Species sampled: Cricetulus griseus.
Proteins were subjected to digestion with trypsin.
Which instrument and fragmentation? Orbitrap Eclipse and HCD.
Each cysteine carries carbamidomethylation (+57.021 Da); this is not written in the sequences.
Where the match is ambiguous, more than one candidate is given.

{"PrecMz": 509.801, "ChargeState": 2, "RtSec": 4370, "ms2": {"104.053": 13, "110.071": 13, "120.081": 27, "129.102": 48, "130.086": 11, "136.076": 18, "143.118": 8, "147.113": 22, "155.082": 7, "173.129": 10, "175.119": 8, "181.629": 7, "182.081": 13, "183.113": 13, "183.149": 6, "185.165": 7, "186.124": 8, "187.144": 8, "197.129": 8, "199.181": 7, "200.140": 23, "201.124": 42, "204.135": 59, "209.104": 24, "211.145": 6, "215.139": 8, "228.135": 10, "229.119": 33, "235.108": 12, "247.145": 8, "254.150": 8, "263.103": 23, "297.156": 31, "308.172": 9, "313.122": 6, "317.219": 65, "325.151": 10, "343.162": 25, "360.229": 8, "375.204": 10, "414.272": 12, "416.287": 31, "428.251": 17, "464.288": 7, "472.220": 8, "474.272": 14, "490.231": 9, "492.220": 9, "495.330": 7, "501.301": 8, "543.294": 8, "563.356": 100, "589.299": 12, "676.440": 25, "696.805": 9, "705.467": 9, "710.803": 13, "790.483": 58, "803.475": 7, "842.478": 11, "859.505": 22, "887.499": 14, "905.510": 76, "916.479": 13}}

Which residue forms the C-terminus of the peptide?
Lysine, i.e. K.

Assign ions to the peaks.
147.113 -> y1 +K; 204.135 -> y2 +G; 317.219 -> y3 +L; 416.287 -> y4 +V; 563.356 -> y5 +F; 905.510 -> y8 +VQD; 129.102 -> y1-H2O; 130.086 -> y1-NH3; 186.124 -> y2-H2O; 887.499 -> y8-H2O; 185.165 -> a2; 343.162 -> internal VQD; 360.229 -> internal FVL; 490.231 -> internal VQDF; 120.081 -> imm(F)

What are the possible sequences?
LVQDFVLGK, firm

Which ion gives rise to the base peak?
At m/z 563.356: y5, corresponding to the last 5 residues (FVLGK), charge 1+.

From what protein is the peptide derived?
Uncharacterized protein (I79_015650, G3HXD0), residues 69 to 77.

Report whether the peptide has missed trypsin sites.
None.

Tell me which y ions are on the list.
y1, y2, y3, y4, y5 and y8.